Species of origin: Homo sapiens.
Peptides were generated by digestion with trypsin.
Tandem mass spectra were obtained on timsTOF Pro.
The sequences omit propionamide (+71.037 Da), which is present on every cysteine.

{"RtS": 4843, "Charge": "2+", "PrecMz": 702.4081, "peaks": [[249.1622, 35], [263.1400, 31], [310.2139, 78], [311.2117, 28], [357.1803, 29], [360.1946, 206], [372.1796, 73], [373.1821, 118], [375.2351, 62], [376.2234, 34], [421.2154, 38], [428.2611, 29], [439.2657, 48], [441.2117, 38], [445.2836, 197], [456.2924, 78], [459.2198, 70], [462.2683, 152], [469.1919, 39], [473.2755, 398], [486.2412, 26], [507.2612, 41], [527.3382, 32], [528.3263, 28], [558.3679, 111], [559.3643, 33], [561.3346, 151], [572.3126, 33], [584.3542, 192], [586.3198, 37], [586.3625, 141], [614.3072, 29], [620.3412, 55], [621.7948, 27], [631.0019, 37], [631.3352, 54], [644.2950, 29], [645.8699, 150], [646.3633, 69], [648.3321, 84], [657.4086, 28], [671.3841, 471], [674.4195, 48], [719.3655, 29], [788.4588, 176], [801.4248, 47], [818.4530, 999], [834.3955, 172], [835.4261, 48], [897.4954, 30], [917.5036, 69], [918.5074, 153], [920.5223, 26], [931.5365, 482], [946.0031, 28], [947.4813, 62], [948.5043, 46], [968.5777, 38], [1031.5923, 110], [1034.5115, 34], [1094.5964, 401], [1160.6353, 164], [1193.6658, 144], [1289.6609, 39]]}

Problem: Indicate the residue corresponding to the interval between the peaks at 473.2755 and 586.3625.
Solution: Delta = 113.0870; match: leucine or isoleucine (L/I) (residue mass 113.0841).

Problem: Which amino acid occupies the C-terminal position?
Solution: The residue is arginine (R).

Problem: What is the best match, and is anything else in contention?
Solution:
1. LPVYIFSGAPLAR (firm)

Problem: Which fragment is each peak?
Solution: 263.1400 int VY | 310.2139 b3 | 360.1946 int PVY | 376.2234 int VYI | 439.2657 y4-NH3 | 445.2836 a4 | 456.2924 y4 | 473.2755 b4 | 527.3382 y5 | 558.3679 a5 | 584.3542 y6 | 586.3625 b5 | 620.3412 int PVYIF | 645.8699 y12^2 | 671.3841 y7 | 801.4248 y8-NH3 | 818.4530 y8 | 920.5223 a9 | 931.5365 y9 | 948.5043 b9 | 1094.5964 y10 | 1193.6658 y11

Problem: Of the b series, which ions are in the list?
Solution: b3, b4, b5 and b9.

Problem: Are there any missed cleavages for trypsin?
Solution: No, none.

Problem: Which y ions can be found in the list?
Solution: y4, y5, y6, y7, y8, y9, y10, y11 and y12.

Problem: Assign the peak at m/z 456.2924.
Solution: The identity of the m/z 456.2924 peak is y4: the last 4 residues (PLAR), charge 1+.